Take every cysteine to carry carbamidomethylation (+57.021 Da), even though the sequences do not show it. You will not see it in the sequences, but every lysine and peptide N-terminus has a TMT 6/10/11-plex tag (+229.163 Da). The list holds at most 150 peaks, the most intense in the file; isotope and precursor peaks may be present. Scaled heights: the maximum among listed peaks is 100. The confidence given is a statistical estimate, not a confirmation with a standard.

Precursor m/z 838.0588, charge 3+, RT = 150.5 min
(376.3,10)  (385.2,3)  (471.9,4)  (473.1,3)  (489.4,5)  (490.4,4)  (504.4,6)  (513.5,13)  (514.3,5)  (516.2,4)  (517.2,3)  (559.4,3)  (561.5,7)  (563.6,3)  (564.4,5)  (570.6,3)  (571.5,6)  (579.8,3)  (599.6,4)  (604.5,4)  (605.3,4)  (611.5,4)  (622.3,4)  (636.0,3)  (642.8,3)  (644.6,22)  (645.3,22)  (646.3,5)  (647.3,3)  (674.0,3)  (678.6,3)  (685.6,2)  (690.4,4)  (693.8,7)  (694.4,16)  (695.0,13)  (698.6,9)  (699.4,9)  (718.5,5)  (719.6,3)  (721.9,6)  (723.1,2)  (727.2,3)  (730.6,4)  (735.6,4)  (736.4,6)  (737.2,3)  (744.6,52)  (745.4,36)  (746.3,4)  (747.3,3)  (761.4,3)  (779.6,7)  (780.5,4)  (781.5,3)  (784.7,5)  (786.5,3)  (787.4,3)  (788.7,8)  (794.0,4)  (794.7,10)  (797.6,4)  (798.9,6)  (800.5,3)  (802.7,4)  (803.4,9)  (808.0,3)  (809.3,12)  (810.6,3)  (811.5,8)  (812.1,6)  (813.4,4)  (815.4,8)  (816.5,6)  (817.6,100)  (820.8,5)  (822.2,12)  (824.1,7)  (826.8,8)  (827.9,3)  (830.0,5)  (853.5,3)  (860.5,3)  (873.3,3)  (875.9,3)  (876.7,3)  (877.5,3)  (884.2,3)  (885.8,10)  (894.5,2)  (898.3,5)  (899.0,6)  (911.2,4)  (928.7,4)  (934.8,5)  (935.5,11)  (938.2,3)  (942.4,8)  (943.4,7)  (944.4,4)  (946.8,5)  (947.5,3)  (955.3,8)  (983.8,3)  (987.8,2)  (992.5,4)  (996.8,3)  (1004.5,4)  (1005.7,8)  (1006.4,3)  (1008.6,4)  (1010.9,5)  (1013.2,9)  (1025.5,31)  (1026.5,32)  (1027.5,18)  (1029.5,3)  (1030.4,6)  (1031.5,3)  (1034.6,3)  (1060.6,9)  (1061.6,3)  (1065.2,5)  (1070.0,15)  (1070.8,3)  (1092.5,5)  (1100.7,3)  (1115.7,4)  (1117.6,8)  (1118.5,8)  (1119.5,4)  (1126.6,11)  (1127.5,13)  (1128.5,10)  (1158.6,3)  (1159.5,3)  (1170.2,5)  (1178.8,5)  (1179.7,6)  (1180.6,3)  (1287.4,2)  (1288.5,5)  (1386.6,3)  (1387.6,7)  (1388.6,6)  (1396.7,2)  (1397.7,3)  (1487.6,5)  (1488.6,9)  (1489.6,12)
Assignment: M(ox)ICEYSEEVTPIAVEMTQH (high)
Modifications: oxidation on M1 | Chemical formula: C104[13C]4H171N24[15N]O37S3 | Calculated monoisotopic mass: 2511.1534 Da | Intensity explained: 18% | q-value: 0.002
Fragment assignments:
385.2 y3
513.5 y9++
516.2 y4
644.6 b8++
645.3 y5
646.3 y5 isotope
744.6 b10++
815.4 y7
942.4 b5
1025.5 y9
1029.5 b6
1126.6 y10
1158.6 b7
1386.6 b9
1487.6 b10

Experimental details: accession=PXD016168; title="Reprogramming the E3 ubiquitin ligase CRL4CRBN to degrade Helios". Species sampled: Homo sapiens. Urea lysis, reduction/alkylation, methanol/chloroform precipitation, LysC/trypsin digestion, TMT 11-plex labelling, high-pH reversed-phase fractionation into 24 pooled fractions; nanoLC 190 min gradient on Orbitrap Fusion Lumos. Conditions of this sample: run type: fraction series; strain: Jurkat; material: cells; health: T-cell acute lymphoblastic leukemia cell line; time: 4 hours; tmt channels: vehicle (DMSO) x3, ALV1 1 µM, ALV2 1 µM; fraction: 5. Digest: trypsin. How were the spectra acquired? On Orbitrap Fusion Lumos, using CID. Fragment masses are of low resolution, good to about 0.5 m/z.